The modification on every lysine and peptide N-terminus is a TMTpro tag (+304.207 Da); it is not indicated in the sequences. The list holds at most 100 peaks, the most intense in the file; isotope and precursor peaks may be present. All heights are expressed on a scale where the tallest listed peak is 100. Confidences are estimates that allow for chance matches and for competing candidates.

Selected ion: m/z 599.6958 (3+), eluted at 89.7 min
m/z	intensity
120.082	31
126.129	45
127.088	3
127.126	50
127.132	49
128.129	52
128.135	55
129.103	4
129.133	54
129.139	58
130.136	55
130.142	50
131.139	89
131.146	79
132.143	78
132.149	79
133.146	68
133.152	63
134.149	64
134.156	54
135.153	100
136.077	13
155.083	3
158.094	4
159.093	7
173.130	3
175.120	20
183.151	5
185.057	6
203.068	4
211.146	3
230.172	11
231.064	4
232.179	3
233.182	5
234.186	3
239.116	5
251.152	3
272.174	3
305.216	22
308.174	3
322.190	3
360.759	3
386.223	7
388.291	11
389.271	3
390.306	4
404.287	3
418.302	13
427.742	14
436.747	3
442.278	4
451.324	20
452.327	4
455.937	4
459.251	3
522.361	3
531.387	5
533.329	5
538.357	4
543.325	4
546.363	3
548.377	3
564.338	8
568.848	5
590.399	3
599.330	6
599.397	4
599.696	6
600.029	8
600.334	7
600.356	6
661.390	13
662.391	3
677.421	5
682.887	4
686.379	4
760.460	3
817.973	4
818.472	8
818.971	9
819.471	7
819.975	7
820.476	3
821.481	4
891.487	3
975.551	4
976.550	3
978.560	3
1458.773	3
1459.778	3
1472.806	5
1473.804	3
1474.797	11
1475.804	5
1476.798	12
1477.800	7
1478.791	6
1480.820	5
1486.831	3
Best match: IQDVMEGLRK (0.99)
PTMs: only the fixed ones; Theoretical neutral mass: 1796.0475 Da; Matched intensity: 77%; Bond coverage: 7 of 9; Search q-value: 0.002; Protein's organism: Mus musculus; Observed mass: 1796.066 Da; Residues whose order the peaks leave open: M5-E6, L8-R9
Peak labels: 126.129 = tag reporter, 127.126 = tag reporter, 127.132 = tag reporter, 128.129 = tag reporter, 128.135 = tag reporter, 129.133 = tag reporter, 129.139 = tag reporter, 130.136 = tag reporter, 130.142 = tag reporter, 131.139 = tag reporter, 131.146 = tag reporter, 132.143 = tag reporter, 132.149 = tag reporter, 133.146 = tag reporter, 133.152 = tag reporter, 134.149 = tag reporter, 134.156 = tag reporter, 135.153 = tag reporter, 305.216 = intact tag, 360.759 = y(3)^2, 389.271 = y(4)^2, 390.306 = a(1), 418.302 = b(1), 451.324 = y(1), 452.327 = y(1)+i, 546.363 = b(2), 568.848 = y(7)^2, 590.399 = y(2)-17, 599.696 = p^3, 600.029 = p^3+i, 661.390 = b(3), 662.391 = b(3)+i, 760.460 = b(4)

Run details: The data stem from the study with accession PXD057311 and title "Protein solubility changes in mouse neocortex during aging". The sample derives from Mus musculus. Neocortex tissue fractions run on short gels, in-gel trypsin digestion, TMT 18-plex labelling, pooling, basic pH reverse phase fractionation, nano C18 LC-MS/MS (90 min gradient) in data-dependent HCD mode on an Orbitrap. Conditions of this sample: run type: fraction series; material: neocortex; fraction: basic pH fraction 20. Digestion: trypsin. For these measurements the instrument was Orbitrap Exploris 480 and fragmentation was done by HCD.